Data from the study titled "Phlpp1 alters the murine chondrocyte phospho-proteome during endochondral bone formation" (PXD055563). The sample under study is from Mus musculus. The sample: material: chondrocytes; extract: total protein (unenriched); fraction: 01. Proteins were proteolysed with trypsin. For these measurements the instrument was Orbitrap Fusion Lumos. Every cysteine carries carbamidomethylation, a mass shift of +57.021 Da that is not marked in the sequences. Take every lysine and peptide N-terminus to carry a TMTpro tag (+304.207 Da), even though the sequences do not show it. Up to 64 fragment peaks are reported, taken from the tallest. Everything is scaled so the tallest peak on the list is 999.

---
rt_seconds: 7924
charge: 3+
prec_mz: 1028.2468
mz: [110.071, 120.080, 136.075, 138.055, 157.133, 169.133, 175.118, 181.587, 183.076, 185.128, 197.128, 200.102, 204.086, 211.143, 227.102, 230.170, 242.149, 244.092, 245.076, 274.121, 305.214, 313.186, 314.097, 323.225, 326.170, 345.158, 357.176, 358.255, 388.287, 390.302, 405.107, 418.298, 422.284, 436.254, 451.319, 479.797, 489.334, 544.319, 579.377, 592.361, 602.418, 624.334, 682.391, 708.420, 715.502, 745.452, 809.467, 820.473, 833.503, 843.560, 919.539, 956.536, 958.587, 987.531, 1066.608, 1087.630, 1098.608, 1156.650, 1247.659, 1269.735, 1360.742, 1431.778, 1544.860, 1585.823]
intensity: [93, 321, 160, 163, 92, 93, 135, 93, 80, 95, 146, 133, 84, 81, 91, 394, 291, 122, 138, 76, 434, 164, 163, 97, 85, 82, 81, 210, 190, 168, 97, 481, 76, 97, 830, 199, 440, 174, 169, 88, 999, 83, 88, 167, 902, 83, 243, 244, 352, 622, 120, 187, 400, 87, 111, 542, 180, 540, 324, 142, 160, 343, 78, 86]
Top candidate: LALLQDECLALQAQIAAFTEQK, probability 0.90
Modified residues: only the fixed ones
Chemical formula: C125[13C]14H230N30[15N]4O41S
Backbone bonds with an ion: 17 of 21
Protein: FK506-binding protein 15 (Fkbp15, Q6P9Q6)
Location: 836-857
Species: Mus musculus
Measured neutral mass: 3081.719 Da
Residues the ladder does not order: Q12-I15
Peak identities:
* 602.418 = b3
* 715.502 = b4
* 451.319 = y1
* 843.560 = b5
* 1087.630 = b7
* 418.298 = b1
* 489.334 = b2
* 305.214 = intact tag
* 958.587 = b6
* 1431.778 = b10
* 1247.659 = b8
* 120.080 = Imm-F
* 242.149 = LQ internal
* 809.467 = y4
* 956.536 = y5
* 1098.608 = y7
* 579.377 = y2
* 390.302 = a1
* 708.420 = y3
* 313.186 = ALQ internal
* 1360.742 = b9
* 245.076 = DE internal
* 200.102 = QA internal
* 244.092 = QD internal
* 405.107 = DEC internal
* 185.128 = AL internal
* 157.133 = AL-CO internal
* 345.158 = CLA internal
* 357.176 = LQD internal
* 1544.860 = b11
* 274.121 = CL internal